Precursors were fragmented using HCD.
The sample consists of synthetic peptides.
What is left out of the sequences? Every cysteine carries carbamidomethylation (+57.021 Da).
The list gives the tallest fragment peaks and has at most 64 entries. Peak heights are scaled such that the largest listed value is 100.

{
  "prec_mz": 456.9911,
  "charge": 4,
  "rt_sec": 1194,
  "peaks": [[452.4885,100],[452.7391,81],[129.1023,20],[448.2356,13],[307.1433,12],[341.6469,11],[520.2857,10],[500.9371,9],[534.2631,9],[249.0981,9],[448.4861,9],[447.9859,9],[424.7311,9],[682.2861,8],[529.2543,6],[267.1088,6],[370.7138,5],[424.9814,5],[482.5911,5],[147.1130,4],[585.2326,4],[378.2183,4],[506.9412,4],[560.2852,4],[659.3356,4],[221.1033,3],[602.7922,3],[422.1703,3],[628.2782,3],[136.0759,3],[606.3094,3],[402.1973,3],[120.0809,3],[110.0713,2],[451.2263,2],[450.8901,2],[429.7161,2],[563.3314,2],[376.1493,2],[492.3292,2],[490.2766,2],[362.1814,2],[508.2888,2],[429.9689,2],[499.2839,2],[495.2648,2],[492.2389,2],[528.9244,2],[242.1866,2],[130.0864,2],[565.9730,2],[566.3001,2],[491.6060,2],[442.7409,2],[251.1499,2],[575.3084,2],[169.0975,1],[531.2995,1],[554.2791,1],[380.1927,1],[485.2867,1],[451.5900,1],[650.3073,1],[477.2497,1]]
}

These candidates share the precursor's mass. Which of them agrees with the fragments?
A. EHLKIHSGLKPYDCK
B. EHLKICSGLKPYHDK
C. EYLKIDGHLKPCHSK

It's A: EHLKIHSGLKPYDCK. Matches among the b and y ions: 18 for A, 11 for B and 4 for C.

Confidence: 99%
Identified fragments:
mz,ion
147.1130,y1
307.1433,y2
422.1703,y3
585.2326,y4
682.2861,y5
341.6469,y5 2+
534.2631,y9 2+
602.7922,y10 2+
402.1973,y10 3+
659.3356,y11 2+
482.5911,y12 3+
520.2857,y13 3+
565.9730,y14 3+
424.7311,y14 4+
267.1088,b2
380.1927,b3
508.2888,b4
506.9412,b13 3+
560.2852,b14 3+
129.1023,y1-H2O
130.0864,y1-NH3
249.0981,b2-H2O
362.1814,b3-H2O
490.2766,b4-H2O
370.7138,b6-H2O 2+
442.7409,b8-H2O 2+
499.2839,b9-H2O 2+
563.3314,b10-H2O 2+
452.4885,prec-H2O 4+
452.7391,prec-NH3 4+
242.1866,int. LK
251.1499,int. HL
376.1493,int. PYD
492.3292,int. HLKI
110.0713,imm(H)
136.0759,imm(Y)
424.9814,y14 4+ M+1